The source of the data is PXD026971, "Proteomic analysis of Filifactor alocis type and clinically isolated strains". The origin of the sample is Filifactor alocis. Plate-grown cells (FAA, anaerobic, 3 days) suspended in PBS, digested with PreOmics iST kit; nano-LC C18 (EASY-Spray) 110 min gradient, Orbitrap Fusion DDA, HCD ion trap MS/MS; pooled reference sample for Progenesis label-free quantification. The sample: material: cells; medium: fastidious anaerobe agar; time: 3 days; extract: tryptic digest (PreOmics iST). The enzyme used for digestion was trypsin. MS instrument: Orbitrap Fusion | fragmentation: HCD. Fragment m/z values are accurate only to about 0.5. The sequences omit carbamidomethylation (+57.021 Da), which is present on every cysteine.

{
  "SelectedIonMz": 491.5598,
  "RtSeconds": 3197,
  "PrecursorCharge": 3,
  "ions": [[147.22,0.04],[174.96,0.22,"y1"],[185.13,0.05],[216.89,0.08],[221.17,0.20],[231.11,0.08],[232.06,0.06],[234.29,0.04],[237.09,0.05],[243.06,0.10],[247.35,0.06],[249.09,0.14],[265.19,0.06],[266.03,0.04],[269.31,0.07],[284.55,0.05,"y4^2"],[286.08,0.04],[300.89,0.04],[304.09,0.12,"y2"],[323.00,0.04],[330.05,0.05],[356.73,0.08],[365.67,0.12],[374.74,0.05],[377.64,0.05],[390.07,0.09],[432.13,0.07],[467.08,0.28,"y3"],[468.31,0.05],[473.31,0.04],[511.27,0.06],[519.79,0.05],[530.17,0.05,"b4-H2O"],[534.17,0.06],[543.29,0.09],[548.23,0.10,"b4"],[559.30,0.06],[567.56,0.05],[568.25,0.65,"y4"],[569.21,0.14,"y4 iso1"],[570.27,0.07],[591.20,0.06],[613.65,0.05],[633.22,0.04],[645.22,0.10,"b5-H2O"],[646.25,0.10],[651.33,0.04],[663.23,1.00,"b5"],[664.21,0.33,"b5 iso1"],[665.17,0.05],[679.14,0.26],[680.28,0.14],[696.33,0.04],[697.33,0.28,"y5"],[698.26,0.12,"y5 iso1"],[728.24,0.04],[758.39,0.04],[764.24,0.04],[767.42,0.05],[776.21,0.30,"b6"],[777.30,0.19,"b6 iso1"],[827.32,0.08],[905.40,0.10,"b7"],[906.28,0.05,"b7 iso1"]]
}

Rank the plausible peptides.
ERFDDLETYER [99%]

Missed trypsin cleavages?
The number of missed sites is 1: after R2.

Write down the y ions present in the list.
y1, y2, y3, y4 and y5.

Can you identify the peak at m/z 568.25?
Peak m/z 568.25 -> y4: the last 4 residues (TYER), charge 1+.